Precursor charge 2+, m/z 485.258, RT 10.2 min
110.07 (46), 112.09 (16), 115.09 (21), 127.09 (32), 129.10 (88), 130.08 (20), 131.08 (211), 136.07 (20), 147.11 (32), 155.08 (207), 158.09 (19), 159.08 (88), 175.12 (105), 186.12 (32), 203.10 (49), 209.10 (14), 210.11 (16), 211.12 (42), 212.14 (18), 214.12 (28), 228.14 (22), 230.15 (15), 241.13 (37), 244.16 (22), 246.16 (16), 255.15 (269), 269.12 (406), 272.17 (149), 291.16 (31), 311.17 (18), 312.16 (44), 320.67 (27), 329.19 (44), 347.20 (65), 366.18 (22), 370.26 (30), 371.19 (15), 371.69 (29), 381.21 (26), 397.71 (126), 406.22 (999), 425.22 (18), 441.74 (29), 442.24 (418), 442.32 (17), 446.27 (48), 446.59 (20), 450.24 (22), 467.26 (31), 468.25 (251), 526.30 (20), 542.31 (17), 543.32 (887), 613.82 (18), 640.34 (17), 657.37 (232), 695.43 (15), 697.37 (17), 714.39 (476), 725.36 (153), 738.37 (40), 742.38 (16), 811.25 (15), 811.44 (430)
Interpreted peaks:
  175.12 y1
  246.16 y2
  347.20 y3
  446.27 y4
  543.32 y5
  272.17 y5^2+
  657.37 y6
  329.19 y6^2+
  714.39 y7
  811.44 y8
  406.22 y8^2+
  441.74 y9^2+
  159.08 b2
  158.09 y1-NH3
  228.14 y2-H2O
  526.30 y5-NH3
  640.34 y6-NH3
  320.67 y6-NH3^2+
  697.37 y7-NH3
  397.71 y8-NH3^2+
  131.08 a2
  127.09 internal PG-CO
  155.08 internal PG
  269.12 internal PGN
  311.17 internal NPV
  366.18 internal PGNP
  112.09 Imm-R-NH3
ID: SAPGNPVTAR
Posterior probability: 99%
Modifications: none | Matched intensity: 70% | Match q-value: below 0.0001 | Source protein: Alpha-2-macroglobulin domain protein (Amuc_1565, B2ULJ9) | Protein positions: 1830-1839 | Neutral mass: 968.501 Da

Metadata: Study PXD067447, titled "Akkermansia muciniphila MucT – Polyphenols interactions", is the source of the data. Organism(s): Akkermansia muciniphila ATCC BAA-835. Recorded for this sample: strain: MucT (ATCC BAA-835); material: cells; medium: basal medium; treatment: vehicle control; time: 21 h. For digestion, trypsin was used. Instrument used: Orbitrap Exploris 480. Fragmentation used: HCD.